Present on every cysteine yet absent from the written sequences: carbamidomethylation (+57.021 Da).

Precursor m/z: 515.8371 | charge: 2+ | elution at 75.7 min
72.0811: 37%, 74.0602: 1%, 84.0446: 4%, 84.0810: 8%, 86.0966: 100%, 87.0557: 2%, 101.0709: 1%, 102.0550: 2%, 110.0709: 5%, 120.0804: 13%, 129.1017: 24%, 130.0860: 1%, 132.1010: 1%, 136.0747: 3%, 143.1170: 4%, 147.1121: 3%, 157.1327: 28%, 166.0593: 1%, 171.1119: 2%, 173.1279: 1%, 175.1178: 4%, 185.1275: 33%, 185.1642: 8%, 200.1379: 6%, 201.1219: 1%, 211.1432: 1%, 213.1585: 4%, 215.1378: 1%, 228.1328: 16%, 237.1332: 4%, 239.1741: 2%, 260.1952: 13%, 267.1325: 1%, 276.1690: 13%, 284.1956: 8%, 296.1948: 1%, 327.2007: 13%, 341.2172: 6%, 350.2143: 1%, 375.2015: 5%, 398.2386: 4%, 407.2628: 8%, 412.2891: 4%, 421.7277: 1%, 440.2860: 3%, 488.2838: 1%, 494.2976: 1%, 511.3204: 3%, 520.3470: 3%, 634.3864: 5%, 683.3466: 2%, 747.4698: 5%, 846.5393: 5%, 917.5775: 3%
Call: LAVLNIFKL (prob. 0.99)
PTMs: none; Monoisotopic mass: 1029.6587 Da; Precursor mass error: +1.0 ppm; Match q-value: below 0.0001; Protein: HD domain-containing protein (PHATRDRAFT_49238, B7G9Y1); Species: Phaeodactylum tricornutum; Neutral mass: 1029.660 Da
Assignments:
ion	m/z
y1	132.1010
y2	260.1952
y3	407.2628
y4	520.3470
y5	634.3864
y6	747.4698
y7	846.5393
y8	917.5775
b2	185.1275
b3	284.1956
b5	511.3204
b5-NH3	494.2976
a2	157.1327
AV-CO internal	143.1170
AV internal	171.1119
VL-CO internal	185.1642
LN-CO internal	200.1379
VL internal	213.1585
LN internal	228.1328
FK internal	276.1690
VLN internal	327.2007
LNI internal	341.2172
NIF internal	375.2015
AVLN internal	398.2386
VLNI internal	440.2860
LNIF internal	488.2838
imm. V	72.0811
imm. K-NH3	84.0810
imm. L/I	86.0966
imm. N	87.0557
imm. F	120.0804

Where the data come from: The sample derives from Phaeodactylum tricornutum. Conditions of this sample: material: cells. Proteins were digested with trypsin. Acquisition was done on Q Exactive Plus.